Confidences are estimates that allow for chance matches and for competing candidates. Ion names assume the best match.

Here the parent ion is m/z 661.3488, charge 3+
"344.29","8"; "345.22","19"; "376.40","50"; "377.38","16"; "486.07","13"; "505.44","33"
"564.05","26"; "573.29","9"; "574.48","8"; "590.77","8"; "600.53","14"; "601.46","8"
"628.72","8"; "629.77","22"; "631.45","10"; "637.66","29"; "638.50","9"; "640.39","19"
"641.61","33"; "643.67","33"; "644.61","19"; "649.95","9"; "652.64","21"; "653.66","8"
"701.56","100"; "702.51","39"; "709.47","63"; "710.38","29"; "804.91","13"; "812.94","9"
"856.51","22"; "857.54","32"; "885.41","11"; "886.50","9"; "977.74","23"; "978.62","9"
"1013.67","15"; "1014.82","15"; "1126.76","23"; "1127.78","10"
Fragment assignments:
m/z 376.40: y1
m/z 505.44: y2
m/z 709.47: y4
m/z 856.51: y5
m/z 641.61: y9^2
m/z 600.53: b3
m/z 701.56: b4
m/z 1013.67: b7
m/z 1126.76: b8
m/z 564.05: b8^2
m/z 637.66: b9^2
m/z 628.72: b9-18^2
m/z 377.38: y1+i
m/z 702.51: b4+i
m/z 710.38: y4+i
m/z 1127.78: b8+i
ID: [TMT6plex]-EQLTPSQLM[Oxidation]GM[Oxidation]EK[TMT6plex]
How sure: high, 99%
PTMs: a TMT 6/10/11-plex tag on the N-terminus, oxidation on M9, oxidation on M11 and a TMT 6/10/11-plex tag on K13
Formula: C78[13C]8H146N18[15N]2O28S2
Theoretical neutral mass: 1981.0266 Da
Mass error: -1.0 ppm
Share of listed intensity explained: 60%
Bond coverage: 7 of 12
Protein match: Transcription factor A, mitochondrial (Tfam, P40630)
Residues: 118-130
Species: Mus musculus
Measured neutral mass: 1981.025 Da
Order not fixed by the main ion series: E1-L3, P5-Q7, G10-M11

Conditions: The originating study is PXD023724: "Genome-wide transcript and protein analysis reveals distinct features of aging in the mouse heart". The sample was taken from Mus musculus. Whole hearts lysed in SDS buffer, reduced/alkylated, methanol/chloroform precipitated, Lys-C/trypsin digested, TMT 10-plex labelled, basic reversed-phase fractionated into 24 fractions, LC-MS/MS on Orbitrap Fusion. Sample conditions: strain: Diversity Outbred; material: heart; mixed in run: 10 mice of ages 6, 12 and 18 months, both sexes. Peptides were generated by digestion with trypsin. Mass spectrometer: Orbitrap Fusion. Fragmentation method: CID. Fragment masses are of low resolution, good to about 0.5 m/z.